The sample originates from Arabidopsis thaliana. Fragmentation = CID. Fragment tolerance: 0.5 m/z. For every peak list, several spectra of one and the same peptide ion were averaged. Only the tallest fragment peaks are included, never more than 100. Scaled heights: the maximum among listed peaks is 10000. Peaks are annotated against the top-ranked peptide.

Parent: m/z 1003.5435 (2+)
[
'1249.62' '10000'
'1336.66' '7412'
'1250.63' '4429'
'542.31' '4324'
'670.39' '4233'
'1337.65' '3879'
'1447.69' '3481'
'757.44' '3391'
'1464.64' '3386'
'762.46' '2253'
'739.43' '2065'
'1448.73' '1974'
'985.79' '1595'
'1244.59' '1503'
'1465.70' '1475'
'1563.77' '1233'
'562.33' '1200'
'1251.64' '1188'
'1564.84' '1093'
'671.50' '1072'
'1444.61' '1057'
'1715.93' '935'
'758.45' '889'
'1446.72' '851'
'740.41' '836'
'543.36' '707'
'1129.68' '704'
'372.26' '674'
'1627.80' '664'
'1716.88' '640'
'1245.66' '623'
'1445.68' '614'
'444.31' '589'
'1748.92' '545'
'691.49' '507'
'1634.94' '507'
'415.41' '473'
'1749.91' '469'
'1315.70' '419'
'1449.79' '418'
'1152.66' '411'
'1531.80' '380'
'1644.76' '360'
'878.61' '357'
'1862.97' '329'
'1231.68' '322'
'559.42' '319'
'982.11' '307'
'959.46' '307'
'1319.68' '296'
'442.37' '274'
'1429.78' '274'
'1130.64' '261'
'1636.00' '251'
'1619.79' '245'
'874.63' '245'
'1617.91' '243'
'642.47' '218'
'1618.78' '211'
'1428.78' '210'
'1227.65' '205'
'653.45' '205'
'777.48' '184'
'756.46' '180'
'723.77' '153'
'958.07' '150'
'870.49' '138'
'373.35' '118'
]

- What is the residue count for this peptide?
  Number of residues: 16.

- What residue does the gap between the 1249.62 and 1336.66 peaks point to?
  Observed 87.04, residue mass 87.03, matched to serine (S).

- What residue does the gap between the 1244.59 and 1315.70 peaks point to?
  The residue mass of alanine (A) is 71.04, which matches the gap of 71.11.

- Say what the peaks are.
  562.33 y4
691.49 y5
762.46 y6
1152.66 y9
1249.62 y10
1336.66 y11
1464.64 y12
1563.77 y13
1634.94 y14
1748.92 y15
372.26 b2
542.31 b4
670.39 b5
757.44 b6
1129.68 b9
1244.59 b10
1315.70 b11
1444.61 b12
1531.80 b13
1644.76 b14
1715.93 b15
1231.68 y10-H2O
1319.68 y11-NH3
1446.72 y12-H2O
1447.69 y12-NH3
1617.91 y14-NH3
653.45 b5-NH3
739.43 b6-H2O
1227.65 b10-NH3
1627.80 b14-NH3
642.47 a5
373.35 b2+i
543.36 b4+i
671.50 b5+i
758.45 b6+i
1130.64 b9+i
1245.66 b10+i
1250.63 y10+i
1337.65 y11+i
1445.68 b12+i
1448.73 y12-NH3+i
1465.70 y12+i
1564.84 y13+i
1618.78 y14-NH3+i
1636.00 y14+i
1716.88 b15+i
1749.91 y15+i

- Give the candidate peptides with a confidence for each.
    [iTRAQ4plex]-LNAVQSPFQDAESIAK[iTRAQ4plex] [99%]

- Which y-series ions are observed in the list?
  y4, y5, y6, y9, y10, y11, y12, y13, y14 and y15.